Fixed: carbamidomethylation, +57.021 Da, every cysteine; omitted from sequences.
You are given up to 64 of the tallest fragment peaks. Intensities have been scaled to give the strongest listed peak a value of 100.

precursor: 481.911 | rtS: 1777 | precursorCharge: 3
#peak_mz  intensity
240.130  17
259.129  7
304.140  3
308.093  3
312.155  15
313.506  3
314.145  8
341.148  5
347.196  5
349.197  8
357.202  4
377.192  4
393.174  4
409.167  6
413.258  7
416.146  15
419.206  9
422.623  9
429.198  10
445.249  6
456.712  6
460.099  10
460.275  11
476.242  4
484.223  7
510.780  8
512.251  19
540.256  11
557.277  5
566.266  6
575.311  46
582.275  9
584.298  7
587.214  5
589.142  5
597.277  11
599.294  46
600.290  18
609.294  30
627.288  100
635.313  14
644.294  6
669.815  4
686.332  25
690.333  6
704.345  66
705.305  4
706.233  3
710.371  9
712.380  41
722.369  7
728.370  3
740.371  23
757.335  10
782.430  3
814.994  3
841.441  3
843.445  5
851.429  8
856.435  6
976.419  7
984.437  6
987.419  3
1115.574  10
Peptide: YRGYSIEDLAEK [secure]
Mods: none
Monoisotopic mass: 1442.7042 Da
Explained intensity: 47%
Backbone bonds with an ion: 6 of 11
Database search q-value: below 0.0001
Observed mass: 1442.711 Da
Order taken from the database: Y1-G3, E7-D8, A10-K12
Fragment assignments: {"259.13": "y2-NH3", "314.15": "b5^2+", "347.20": "y3", "349.20": "a3", "377.19": "b3", "429.20": "int EDLA", "460.28": "y4", "540.26": "b4", "599.29": "a5", "627.29": "b5", "686.33": "y6-H2O", "704.35": "y6", "712.38": "a6", "740.37": "b6", "984.44": "b8"}

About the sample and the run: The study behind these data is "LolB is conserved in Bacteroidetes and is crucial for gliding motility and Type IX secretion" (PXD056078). Organism: Flavobacterium johnsoniae. Digested with trypsin. Measurements were performed with timsTOF Pro as the instrument.